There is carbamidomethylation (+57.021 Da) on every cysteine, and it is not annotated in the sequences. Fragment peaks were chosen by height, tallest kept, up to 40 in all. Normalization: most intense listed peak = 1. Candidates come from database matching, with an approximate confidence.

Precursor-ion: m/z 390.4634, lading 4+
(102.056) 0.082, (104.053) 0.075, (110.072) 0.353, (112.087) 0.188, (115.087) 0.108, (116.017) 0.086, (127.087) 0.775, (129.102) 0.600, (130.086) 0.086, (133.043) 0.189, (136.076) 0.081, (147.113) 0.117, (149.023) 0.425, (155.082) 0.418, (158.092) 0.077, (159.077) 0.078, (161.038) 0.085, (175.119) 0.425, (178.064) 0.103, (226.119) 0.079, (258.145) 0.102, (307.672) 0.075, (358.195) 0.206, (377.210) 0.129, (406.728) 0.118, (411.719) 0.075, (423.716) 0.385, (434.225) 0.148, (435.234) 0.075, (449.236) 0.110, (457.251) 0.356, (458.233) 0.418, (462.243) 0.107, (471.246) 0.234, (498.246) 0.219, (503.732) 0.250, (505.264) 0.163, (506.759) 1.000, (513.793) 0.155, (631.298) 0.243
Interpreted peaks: 129.102: y1-H2O+, 471.246: b8++, 112.087: imm. R-NH3, 505.264: y5+, 434.225: y4+, 377.210: b6++, 147.113: y1+, 462.243: b8-H2O++, 258.145: y2-H2O+, 130.086: y1-NH3+, 102.056: imm. E, 411.719: b7-H2O++
Sequence: RQSRPQSTIASAEK (fairly confident)
Elemental formula: C63H111N23O23; Calculated monoisotopic mass: 1557.8223 Da; Cleavages seen: 5 of 13; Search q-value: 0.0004; Protein: NTF2 and RRM domain-containing protein (NCU07574, Q7S118); Taxon: Neurospora crassa

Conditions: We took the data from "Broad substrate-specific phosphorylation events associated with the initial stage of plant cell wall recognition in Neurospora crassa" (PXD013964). Source organism: Neurospora crassa. Conditions of this sample: strain: FGSC 2489; genotype: wild type; medium: Vogel's salts, pre-grown on 2% sucrose; treatment: glucomannodextrins; dose: 2 mM; time: 2 minute. Digested with trypsin. Acquisition was done on Q Exactive.